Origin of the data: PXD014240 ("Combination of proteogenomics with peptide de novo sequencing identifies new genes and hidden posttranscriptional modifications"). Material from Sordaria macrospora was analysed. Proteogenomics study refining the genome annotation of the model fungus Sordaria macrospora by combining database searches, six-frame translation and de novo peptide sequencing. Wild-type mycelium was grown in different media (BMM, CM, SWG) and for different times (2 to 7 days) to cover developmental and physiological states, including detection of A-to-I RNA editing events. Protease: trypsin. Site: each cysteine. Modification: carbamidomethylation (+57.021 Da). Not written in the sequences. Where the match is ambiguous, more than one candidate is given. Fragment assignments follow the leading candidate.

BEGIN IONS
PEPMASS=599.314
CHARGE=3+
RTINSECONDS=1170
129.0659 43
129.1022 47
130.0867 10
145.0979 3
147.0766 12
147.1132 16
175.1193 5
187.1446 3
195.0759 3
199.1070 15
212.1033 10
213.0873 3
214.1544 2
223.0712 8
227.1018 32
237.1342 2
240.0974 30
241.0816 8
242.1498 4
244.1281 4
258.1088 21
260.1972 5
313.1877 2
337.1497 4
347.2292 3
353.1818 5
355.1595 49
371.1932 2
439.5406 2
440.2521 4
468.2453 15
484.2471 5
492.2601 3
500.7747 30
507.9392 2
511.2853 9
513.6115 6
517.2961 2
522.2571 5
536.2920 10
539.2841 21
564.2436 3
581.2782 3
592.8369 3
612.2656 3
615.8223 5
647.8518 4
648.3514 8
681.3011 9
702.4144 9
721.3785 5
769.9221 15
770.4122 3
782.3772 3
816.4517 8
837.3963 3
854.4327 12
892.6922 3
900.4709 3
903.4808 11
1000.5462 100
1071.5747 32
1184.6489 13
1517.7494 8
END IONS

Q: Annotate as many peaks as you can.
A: y(1) 147.1132 | y(2) 260.1972 | y(4) 517.2961 | y(6) 702.4144 | y(7) 816.4517 | y(8) 903.4808 | y(9) 1000.5462 | y(9) 2+ 500.7747 | y(10) 1071.5747 | y(10) 2+ 536.2920 | y(11) 1184.6489 | y(11) 2+ 592.8369 | y(13) 2+ 721.3785 | y(14) 2+ 769.9221 | y(14) 3+ 513.6115 | b(2) 258.1088 | b(3) 355.1595 | b(5) 612.2656 | y(1)-H2O 129.1022 | y(1)-NH3 130.0867 | y(9)-NH3 2+ 492.2601 | y(12)-H2O 2+ 647.8518 | y(12)-NH3 2+ 648.3514 | b(2)-H2O 240.0974 | b(2)-NH3 241.0816 | b(3)-H2O 337.1497 | int(PE-CO) 199.1070 | int(QL-CO) 214.1544 | int(PE) 227.1018 | int(QL) 242.1498 | int(QLA) 313.1877 | int(EQL-H2O) 353.1818 | int(EQL) 371.1932 | int(PEQL) 468.2453 | int(PEQLA) 539.2841

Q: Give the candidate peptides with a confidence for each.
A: EQPEQLAPSNGKEQLK
Confidence: secure